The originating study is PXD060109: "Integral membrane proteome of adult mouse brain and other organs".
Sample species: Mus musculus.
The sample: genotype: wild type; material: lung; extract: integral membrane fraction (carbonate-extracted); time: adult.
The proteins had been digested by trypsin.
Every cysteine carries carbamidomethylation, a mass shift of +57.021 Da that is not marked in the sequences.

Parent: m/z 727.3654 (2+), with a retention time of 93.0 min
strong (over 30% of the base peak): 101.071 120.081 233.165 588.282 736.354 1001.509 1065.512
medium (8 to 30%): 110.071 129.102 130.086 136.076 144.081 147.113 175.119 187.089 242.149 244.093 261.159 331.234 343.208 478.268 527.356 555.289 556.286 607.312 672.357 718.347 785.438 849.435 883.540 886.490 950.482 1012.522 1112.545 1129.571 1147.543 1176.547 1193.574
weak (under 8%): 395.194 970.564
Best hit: FLQDTIEEM[+15.9949]ALK
Conf.: confident, 99%
Intensity explained: 75% | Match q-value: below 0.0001 | Measured neutral mass: 1452.716 Da | Residues the ladder does not order: F1-L2, A10-L11
Identified fragments: a2 (233.165) | F immonium (120.081) | y9 (1065.512) | Q immonium (101.071) | y6 (736.354) | y10-H2O^2 (588.282) | y9-CH4SO (1001.509) | b2 (261.159) | y8 (950.482) | y10 (1193.574) | y1-H2O (129.102) | y7 (849.435) | y1 (147.113) | y10-CH4SO (1129.571) | y5 (607.312) | y6-CH4SO (672.357) | int. QD (244.093) | y8-CH4SO (886.490) | int. LQ (242.149) | y7-CH4SO (785.438) | y4 (478.268) | y1-NH3 (130.086) | y3 (331.234)